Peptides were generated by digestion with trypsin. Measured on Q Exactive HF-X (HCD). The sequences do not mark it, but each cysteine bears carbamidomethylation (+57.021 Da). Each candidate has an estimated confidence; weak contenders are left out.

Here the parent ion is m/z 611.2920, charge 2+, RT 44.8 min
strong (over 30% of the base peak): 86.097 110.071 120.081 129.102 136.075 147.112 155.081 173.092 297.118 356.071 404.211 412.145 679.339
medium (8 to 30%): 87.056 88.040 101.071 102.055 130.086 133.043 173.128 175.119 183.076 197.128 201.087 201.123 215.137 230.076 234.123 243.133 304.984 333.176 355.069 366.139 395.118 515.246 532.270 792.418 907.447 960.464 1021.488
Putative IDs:
#1 EANDLFQAGEK [0.99]
PTMs: none
Calculated mass: 1220.5673 Da
Precursor mass error: +1.7 ppm
Share of listed intensity explained: 69%
Bond coverage: 8 of 10
Precursor neutral mass: 1220.569 Da
Ions assigned: 147.112 is y(1) +K, 333.176 is y(3) +GE, 404.211 is y(4) +A, 532.270 is y(5) +Q, 679.339 is y(6) +F, 792.418 is y(7) +L, 907.447 is y(8) +D, 1021.488 is y(9) +N, 201.087 is b(2) +EA, 129.102 is y(1)-H2O, 130.086 is y(1)-NH3, 515.246 is y(5)-NH3, 183.076 is b(2)-H2O, 297.118 is b(3)-H2O, 412.145 is b(4)-H2O, 102.055 is a(1), 173.092 is a(2), 230.076 is int. ND, 86.097 is L/I immonium, 87.056 is N immonium, 88.040 is D immonium, 101.071 is Q immonium, 120.081 is F immonium